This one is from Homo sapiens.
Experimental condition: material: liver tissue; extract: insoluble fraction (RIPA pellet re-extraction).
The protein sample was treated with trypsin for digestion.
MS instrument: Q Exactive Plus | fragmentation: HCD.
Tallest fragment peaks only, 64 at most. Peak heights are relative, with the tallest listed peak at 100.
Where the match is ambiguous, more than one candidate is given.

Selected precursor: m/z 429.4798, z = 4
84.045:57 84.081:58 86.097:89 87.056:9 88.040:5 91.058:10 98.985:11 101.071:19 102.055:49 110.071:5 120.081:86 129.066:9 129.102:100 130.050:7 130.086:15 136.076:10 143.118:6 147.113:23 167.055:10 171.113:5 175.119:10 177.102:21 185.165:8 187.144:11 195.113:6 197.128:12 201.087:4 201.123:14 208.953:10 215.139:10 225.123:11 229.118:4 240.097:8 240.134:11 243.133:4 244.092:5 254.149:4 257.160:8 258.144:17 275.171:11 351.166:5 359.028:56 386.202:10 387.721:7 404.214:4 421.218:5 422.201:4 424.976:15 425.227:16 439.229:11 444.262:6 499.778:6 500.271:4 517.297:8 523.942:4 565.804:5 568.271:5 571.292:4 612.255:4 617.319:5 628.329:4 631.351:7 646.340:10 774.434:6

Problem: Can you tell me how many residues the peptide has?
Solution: Residue count: 14.

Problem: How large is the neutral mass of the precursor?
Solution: With 1.00728 as the proton mass, (m/z − 1.00728) × 4 = 1713.890 Da.

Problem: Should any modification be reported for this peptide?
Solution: No, none.

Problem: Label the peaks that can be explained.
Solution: y1 at 147.113; y2 at 275.171; y3 at 404.214; y4 at 517.297; y5 at 646.340; y6 at 774.434; y6++ at 387.721; y7++ at 444.262; y9++ at 565.804; y1-H2O at 129.102; y1-NH3 at 130.086; y2-H2O at 257.160; y2-NH3 at 258.144; y3-H2O at 386.202; y4-NH3 at 500.271; y5-H2O at 628.329; y8-H2O++ at 499.778; b2-NH3 at 240.097; b4-NH3 at 439.229; b5-NH3 at 568.271; a1 at 101.071; parent-H2O++++ at 424.976; parent-NH3++++ at 425.227; imm(E-H2O) at 84.045; imm(K-NH3) at 84.081; imm(L/I) at 86.097; imm(N) at 87.056; imm(E) at 102.055

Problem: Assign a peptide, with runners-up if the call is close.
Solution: QQKAENELKELEQK
Estimated confidence: almost certain, 99%
Not ruled out: -